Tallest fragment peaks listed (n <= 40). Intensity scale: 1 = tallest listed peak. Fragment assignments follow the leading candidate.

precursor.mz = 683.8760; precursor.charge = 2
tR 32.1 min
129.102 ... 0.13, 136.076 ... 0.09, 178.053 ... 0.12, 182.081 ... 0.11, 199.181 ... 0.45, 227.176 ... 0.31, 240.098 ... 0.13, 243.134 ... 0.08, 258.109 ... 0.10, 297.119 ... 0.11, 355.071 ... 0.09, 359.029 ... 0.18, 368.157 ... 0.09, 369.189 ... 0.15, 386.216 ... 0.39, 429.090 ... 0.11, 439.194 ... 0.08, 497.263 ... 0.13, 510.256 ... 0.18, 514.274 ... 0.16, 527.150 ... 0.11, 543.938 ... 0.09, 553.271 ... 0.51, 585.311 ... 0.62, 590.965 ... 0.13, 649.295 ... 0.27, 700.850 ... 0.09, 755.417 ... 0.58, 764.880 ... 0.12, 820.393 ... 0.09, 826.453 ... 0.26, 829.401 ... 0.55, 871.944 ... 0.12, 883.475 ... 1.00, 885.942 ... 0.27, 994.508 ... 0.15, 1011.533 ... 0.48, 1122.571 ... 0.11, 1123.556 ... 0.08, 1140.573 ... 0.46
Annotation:
386.216,y3
514.274,y4
585.311,y5
755.417,y7
826.453,y8
883.475,y9
1011.533,y10
1140.573,y11
227.176,b2
369.189,y3-NH3
994.508,y10-NH3
1122.571,y11-H2O
1123.556,y11-NH3
199.181,a2
240.098,int(EQ-H2O)
243.134,int(LE)
258.109,int(EQ)
Suggested sequence: LLEQGAAVAQPNR (confidence 99%)
Modified residues: none | Monoisotopic mass: 1365.7365 Da | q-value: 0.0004 | Protein match: Protein TANC2 (TANC2, Q9HCD6) | Position in protein: 1053-1065 | Taxon: Homo sapiens

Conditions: Origin (species): Homo sapiens. The enzyme used for digestion was chymotrypsin. Instrument used: Orbitrap Eclipse. Fragmentation used: HCD.